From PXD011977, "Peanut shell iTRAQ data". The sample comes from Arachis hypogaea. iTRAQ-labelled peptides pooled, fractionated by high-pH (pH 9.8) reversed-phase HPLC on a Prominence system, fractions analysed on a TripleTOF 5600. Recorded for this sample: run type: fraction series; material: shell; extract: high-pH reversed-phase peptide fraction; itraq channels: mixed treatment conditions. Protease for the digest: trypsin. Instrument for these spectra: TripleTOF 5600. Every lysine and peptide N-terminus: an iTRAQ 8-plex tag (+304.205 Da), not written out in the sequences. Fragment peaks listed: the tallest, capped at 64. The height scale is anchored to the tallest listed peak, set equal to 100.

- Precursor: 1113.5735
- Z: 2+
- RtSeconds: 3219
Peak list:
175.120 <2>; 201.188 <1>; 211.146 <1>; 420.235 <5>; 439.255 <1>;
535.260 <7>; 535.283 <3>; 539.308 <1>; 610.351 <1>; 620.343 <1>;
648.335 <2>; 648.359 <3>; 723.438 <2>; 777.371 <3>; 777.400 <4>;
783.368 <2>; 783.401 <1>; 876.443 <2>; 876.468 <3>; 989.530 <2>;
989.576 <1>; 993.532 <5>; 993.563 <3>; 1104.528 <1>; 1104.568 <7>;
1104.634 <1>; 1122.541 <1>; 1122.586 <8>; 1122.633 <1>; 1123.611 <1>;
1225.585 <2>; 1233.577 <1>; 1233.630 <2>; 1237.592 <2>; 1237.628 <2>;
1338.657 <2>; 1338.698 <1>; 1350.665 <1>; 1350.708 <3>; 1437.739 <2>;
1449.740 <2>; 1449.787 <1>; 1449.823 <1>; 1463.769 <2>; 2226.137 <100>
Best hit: DDIEVLDEPLYANFLR [99%]
PTMs: only the fixed ones
Elemental formula: C94[13C]7H156N23[15N]O32
Calculated monoisotopic mass: 2225.1523 Da
Mass error: -8.9 ppm
Explained intensity: 27%
Bonds covered: 11 of 15
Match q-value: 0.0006
Labelled peaks: 175.120 -> y1 | 420.235 -> b1 | 535.260 -> b2 | 620.343 -> y5 | 648.359 -> b3 | 777.400 -> b4 | 783.401 -> y6 | 876.468 -> b5 | 989.530 -> b6 | 993.563 -> y8 | 1104.568 -> b7 | 1122.586 -> y9 | 1233.630 -> b8 | 1237.628 -> y10 | 1350.708 -> y11 | 1449.787 -> y12